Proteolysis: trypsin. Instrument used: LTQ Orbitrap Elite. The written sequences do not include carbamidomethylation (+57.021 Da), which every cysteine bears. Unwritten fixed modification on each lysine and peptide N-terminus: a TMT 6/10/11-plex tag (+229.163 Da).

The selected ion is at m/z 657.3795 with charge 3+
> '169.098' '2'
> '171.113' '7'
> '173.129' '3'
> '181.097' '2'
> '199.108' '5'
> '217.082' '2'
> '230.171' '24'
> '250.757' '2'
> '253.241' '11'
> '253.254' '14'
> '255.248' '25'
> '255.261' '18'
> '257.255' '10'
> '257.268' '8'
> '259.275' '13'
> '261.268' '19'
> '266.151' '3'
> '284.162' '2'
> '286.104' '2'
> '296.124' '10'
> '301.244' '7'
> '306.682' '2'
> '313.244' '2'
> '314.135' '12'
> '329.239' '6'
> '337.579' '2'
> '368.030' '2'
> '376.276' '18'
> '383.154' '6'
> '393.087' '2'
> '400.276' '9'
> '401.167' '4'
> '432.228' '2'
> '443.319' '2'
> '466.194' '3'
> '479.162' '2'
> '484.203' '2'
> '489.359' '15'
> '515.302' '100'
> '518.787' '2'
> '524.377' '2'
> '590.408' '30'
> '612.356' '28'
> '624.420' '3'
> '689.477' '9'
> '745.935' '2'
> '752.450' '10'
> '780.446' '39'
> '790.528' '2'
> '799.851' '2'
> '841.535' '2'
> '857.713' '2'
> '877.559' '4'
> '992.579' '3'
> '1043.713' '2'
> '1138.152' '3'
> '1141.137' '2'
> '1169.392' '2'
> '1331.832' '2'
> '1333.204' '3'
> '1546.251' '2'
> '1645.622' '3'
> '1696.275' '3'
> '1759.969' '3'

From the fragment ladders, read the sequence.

Precursor (3+) at m/z 657.3795: neutral mass 1969.117 Da.

y series (read from the C-terminus; start 19.018, water plus a proton):
y1 376.276: +357.258 = K(+229.16)
y2 489.359: +113.083 = L/I
y3 590.408: +101.049 = T
y4 689.477: +99.069 = V
y5 790.528: +101.051 = T
y6 877.559: +87.031 = S
y7 992.579: +115.020 = D
Between the last y ion and the whole peptide (MH+): 977.54 = residues left unassigned

b ions read from the N-terminal end; the starting point is a proton (1.007):
b1 329.239: +328.232 = V with the terminal +229.16
b2 400.276: +71.037 = A
b3 515.302: +115.026 = D
b4 612.356: +97.054 = P
b6 780.446: +168.090 = a gap that fits A + P (order open)

Across the two ladders, b 780.446 to the complement of y 992.579: 198.11 = a gap that fits P + T (order open)

Result: VADP[168.090 Da][198.11 Da]DSTVTLK, incomplete where a mass is shown. Leu and Ile weigh the same, so both are written L.

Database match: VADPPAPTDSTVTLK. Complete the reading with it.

Gap 168.090 -> PA (168.090)
Gap 198.11 -> PT (198.100)
Total: 1969.114 Da calculated, 1969.117 Da from the precursor.

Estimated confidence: 99%
Peak identities:
y1	376.28
y2	489.36
y3	590.41
y4	689.48
y5	790.53
y6	877.56
y7	992.58
b1	329.24
b2	400.28
b3	515.30
b4	612.36
b6	780.45
a1	301.24
a6	752.45
int PA	169.10
int PT-28	171.11
int PT-18	181.10
int PT	199.11
int TD	217.08
int PPA	266.15
int PTD-18	296.12
int PTD	314.14
int PTDS	401.17
intact tag	230.17